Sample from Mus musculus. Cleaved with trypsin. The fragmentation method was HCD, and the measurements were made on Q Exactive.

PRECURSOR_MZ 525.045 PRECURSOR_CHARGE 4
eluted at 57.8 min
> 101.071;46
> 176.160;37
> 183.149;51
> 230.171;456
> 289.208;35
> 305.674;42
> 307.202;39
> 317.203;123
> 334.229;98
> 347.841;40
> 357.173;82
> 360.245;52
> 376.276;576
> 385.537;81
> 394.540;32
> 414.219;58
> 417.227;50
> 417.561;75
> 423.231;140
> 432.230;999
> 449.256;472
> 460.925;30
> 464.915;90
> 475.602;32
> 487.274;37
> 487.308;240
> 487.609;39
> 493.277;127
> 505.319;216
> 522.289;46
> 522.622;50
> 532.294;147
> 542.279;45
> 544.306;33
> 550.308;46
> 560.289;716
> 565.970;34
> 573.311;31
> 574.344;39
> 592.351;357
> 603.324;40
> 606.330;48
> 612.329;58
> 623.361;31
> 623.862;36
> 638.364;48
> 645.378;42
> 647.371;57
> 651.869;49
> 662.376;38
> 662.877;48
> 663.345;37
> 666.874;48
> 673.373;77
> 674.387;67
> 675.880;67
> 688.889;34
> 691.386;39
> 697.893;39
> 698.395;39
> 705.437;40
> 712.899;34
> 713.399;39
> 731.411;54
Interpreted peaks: -
Peptide candidates: not identified